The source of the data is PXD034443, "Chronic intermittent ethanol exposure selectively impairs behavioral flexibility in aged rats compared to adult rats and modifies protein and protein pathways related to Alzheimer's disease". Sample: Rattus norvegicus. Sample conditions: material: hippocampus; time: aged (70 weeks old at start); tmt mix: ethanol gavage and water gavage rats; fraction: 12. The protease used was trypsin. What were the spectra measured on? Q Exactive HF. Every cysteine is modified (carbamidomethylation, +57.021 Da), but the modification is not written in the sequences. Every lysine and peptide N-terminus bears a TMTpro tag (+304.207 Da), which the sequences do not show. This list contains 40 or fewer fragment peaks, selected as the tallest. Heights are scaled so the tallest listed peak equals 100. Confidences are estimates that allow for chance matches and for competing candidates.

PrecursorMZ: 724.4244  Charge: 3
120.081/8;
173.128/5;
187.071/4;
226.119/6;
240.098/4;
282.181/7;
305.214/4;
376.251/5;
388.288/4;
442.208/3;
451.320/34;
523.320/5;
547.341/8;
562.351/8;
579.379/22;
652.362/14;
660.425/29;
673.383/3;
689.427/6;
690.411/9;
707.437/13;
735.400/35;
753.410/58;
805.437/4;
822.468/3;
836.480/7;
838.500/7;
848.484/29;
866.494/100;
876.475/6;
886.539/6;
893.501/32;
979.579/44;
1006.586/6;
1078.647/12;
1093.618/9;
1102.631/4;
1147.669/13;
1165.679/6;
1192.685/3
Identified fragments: y1 451.320, y2 579.379, y3 707.437, y4 836.480, y5 893.501, y6 1006.586, y7 1093.618, y8 1192.685, b1 376.251, b2 523.320, b3 652.362, b4 753.410, b5 866.494, b6 979.579, b7 1078.647, b8 1165.679, y2-NH3 562.351, y3-H2O 689.427, y3-NH3 690.411, y5-NH3 876.475, b4-H2O 735.400, b5-H2O 848.484, b8-H2O 1147.669, a5 838.500, int(GE) 187.071, immonium F 120.081, cleaved tag 305.214
Call: AFETLIVSLGEQQK
Posterior probability: 99%
Also possible: none
Chemical formula: C86[13C]14H165N19[15N]4O29
Theoretical neutral mass: 2170.2495 Da
Precursor error: +0.9 ppm
Matched intensity: 85%
Bond coverage: 13 of 13